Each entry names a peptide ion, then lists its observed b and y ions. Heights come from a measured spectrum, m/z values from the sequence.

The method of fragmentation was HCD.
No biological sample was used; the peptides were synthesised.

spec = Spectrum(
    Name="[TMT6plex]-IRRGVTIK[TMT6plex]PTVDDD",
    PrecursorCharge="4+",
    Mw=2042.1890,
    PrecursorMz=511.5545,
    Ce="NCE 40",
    moz=np.array([740.498, 712.478, 661.268, 637.391, 599.049, 560.706, 527.684, 513.343, 499.355, 494.001, 461.650, 456.801, 364.099, 356.743, 343.254, 342.564, 328.232, 304.870, 249.072, 134.045]),
    rel_int=np.array([10, 10, 20, 120, 390, 100, 340, 400, 90, 40, 1000, 30, 30, 10, 10, 20, 40, 50, 220, 280]),
    assignment=["b9^2", "b4", "y6", "b13^3", "b12^3", "b11^3", "b10^3", "b7^2", "b2", "b9^3", "b8^3", "b6^2", "y3", "b4^2", "b1", "b7^3", "b3^2", "b6^3", "y2", "y1"]
)

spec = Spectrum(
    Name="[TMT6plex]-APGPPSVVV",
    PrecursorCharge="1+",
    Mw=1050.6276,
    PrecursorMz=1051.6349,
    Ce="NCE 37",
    moz=np.array([934.556, 835.488, 751.435, 736.419, 654.382, 597.361, 552.334, 500.308, 455.282, 398.260, 301.207, 217.155]),
    rel_int=np.array([30, 100, 230, 170, 30, 950, 90, 110, 530, 140, 1000, 30]),
    assignment=["b8", "b7", "y8", "b6", "y7", "y6", "b4", "y5", "b3", "b2", "b1", "y2"]
)

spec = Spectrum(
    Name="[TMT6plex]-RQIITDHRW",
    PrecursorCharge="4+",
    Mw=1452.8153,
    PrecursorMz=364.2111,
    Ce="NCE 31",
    moz=np.array([956.573, 841.546, 827.416, 740.498, 714.332, 627.414, 613.284, 547.319, 514.330, 498.257, 478.790, 421.276, 417.249, 414.212, 386.271, 370.753, 365.215, 361.198, 357.670, 314.211, 307.146, 257.669, 249.632, 205.097, 193.639]),
    rel_int=np.array([30, 20, 40, 30, 260, 90, 180, 70, 40, 900, 1000, 120, 80, 70, 110, 270, 20, 590, 110, 600, 40, 490, 420, 40, 110]),
    assignment=["b6", "b5", "y6", "b4", "y5", "b3", "y4", "b7^2", "b2", "y3", "b6^2", "b5^2", "b8^3", "y6^2", "b1", "b4^2", "b7^3", "y2", "y5^2", "b3^2", "y4^2", "b2^2", "y3^2", "y1", "b1^2"]
)

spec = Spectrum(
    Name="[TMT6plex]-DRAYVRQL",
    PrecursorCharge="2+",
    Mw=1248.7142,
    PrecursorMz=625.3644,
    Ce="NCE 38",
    moz=np.array([905.532, 834.467, 749.430, 735.399, 678.393, 572.335, 559.817, 515.330, 501.298, 495.788, 453.269, 417.737, 416.262, 368.203, 345.197, 260.160, 132.102]),
    rel_int=np.array([170, 90, 220, 20, 80, 30, 720, 60, 130, 1000, 910, 60, 40, 30, 420, 60, 30]),
    assignment=["y7", "b5", "y6", "b4", "y5", "b3", "b7^2", "y4", "b2", "b6^2", "y7^2", "b5^2", "y3", "b4^2", "b1", "y2", "y1"]
)

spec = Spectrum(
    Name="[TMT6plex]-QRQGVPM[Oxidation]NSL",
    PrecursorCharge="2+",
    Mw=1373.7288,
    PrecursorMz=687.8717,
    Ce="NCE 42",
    moz=np.array([1156.609, 895.531, 798.478, 699.410, 642.388, 622.324, 578.808, 577.265, 521.787, 514.330, 480.212, 448.269, 399.743, 358.229, 333.177, 219.134, 132.102]),
    rel_int=np.array([379, 61, 1000, 530, 91, 45, 151, 197, 242, 242, 61, 1000, 955, 348, 167, 545, 197]),
    assignment=["b8", "b6", "b5", "b4", "b3", "b9^2", "b8^2", "y5", "b7^2", "b2", "y4", "b6^2", "b5^2", "b1", "y3", "y2", "y1"]
)

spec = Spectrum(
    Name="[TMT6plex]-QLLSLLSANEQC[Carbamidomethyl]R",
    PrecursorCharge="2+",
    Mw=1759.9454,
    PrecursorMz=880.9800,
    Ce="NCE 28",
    moz=np.array([1403.731, 1298.752, 1290.647, 1177.563, 1090.531, 1055.666, 984.629, 977.447, 897.597, 864.363, 784.513, 777.331, 706.294, 671.429, 592.251, 584.397, 471.313, 463.208, 358.229, 335.150, 175.119]),
    rel_int=np.array([220, 160, 300, 580, 200, 70, 240, 540, 880, 880, 540, 340, 200, 440, 90, 1000, 880, 460, 960, 70, 220]),
    assignment=["y12", "b10", "y11", "y10", "y9", "b8", "b7", "y8", "b6", "y7", "b5", "y6", "y5", "b4", "y4", "b3", "b2", "y3", "b1", "y2", "y1"]
)

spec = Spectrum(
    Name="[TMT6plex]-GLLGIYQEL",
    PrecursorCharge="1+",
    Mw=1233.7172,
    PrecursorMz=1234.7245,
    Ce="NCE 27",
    moz=np.array([1103.630, 974.587, 948.540, 846.529, 835.456, 683.465, 570.381, 552.266, 513.360, 400.276, 389.203, 287.192]),
    rel_int=np.array([500, 430, 20, 560, 40, 1000, 400, 20, 500, 250, 20, 50]),
    assignment=["b8", "b7", "y8", "b6", "y7", "b5", "b4", "y4", "b3", "b2", "y3", "b1"]
)

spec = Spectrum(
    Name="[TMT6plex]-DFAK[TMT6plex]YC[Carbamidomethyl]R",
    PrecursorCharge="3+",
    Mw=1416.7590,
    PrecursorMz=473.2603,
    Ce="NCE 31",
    moz=np.array([926.508, 855.471, 622.331, 563.303, 542.316, 537.292, 498.213, 492.266, 463.758, 460.784, 428.239, 345.197, 335.150, 175.119]),
    rel_int=np.array([30, 10, 620, 60, 790, 970, 40, 120, 110, 1000, 40, 400, 40, 460]),
    assignment=["y5", "y4", "b6^2", "b3", "b5^2", "y6^2", "y3", "b2", "y5^2", "b4^2", "y4^2", "b1", "y2", "y1"]
)

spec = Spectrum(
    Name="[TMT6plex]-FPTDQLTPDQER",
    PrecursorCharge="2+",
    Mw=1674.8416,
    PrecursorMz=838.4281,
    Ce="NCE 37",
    moz=np.array([1501.737, 1299.618, 1244.636, 1202.565, 1101.517, 1032.556, 986.490, 931.509, 858.432, 818.425, 745.348, 690.366, 650.312, 644.300, 575.339, 547.247, 474.291, 432.220, 377.239, 304.162, 175.119]),
    rel_int=np.array([50, 730, 80, 80, 90, 140, 510, 170, 110, 260, 140, 520, 10, 310, 60, 30, 40, 1000, 880, 50, 420]),
    assignment=["b11", "y11", "b9", "y10", "y9", "b7", "y8", "b6", "y7", "b5", "y6", "b4", "y11^2", "y5", "b3", "y4", "b2", "y3", "b1", "y2", "y1"]
)

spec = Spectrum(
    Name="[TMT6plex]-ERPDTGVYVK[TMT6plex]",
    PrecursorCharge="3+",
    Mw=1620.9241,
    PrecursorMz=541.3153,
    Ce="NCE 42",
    moz=np.array([1147.594, 1107.625, 984.531, 895.545, 885.463, 794.497, 737.476, 727.394, 638.407, 632.367, 623.835, 574.301, 515.314, 492.769, 475.344, 443.235, 414.724, 376.276, 364.200, 359.213, 306.687, 258.161]),
    rel_int=np.array([40, 20, 50, 70, 40, 50, 30, 70, 280, 20, 50, 160, 40, 140, 400, 150, 40, 680, 1000, 80, 20, 120]),
    assignment=["b8", "y8", "b7", "y6", "b6", "y5", "y4", "b4", "y3", "y9^2", "b9^2", "b8^2", "b2", "b7^2", "y2", "b6^2", "b5^2", "y1", "b4^2", "b1", "b3^2", "b2^2"]
)

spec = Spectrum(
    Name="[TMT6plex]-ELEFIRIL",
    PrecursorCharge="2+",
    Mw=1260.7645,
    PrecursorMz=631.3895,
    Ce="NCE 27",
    moz=np.array([903.566, 861.492, 790.482, 748.408, 661.440, 601.339, 565.842, 514.371, 509.300, 472.297, 401.287, 359.213, 245.186, 132.102]),
    rel_int=np.array([130, 110, 60, 210, 320, 440, 450, 40, 1000, 100, 50, 320, 120, 20]),
    assignment=["y7", "b5", "y6", "b4", "y5", "b3", "b7^2", "y4", "b6^2", "b2", "y3", "b1", "y2", "y1"]
)

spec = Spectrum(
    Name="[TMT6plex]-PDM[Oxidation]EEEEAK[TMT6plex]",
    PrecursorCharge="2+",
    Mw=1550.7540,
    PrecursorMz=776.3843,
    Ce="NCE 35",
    moz=np.array([1176.493, 1110.519, 1105.456, 976.413, 963.483, 847.370, 834.441, 718.328, 705.398, 589.285, 576.355, 447.313, 442.250, 376.276]),
    rel_int=np.array([30, 80, 70, 40, 80, 50, 160, 70, 160, 50, 230, 390, 1000, 300]),
    assignment=["b8", "y7", "b7", "b6", "y6", "b5", "y5", "b4", "y4", "b3", "y3", "y2", "b2", "y1"]
)

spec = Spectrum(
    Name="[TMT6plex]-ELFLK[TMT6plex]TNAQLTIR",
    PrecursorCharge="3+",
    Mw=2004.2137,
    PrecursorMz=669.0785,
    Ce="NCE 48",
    moz=np.array([1273.779, 916.521, 815.473, 752.450, 732.449, 701.430, 688.421, 652.903, 637.393, 630.393, 619.365, 595.881, 545.357, 502.335, 472.297, 389.251, 359.213, 288.203, 175.119]),
    rel_int=np.array([20, 80, 60, 70, 150, 70, 90, 210, 20, 50, 430, 90, 210, 80, 560, 100, 1000, 230, 930]),
    assignment=["y9", "y8", "y7", "b9^2", "b4", "y6", "b8^2", "b7^2", "y9^2", "y5", "b3", "b6^2", "b5^2", "y4", "b2", "y3", "b1", "y2", "y1"]
)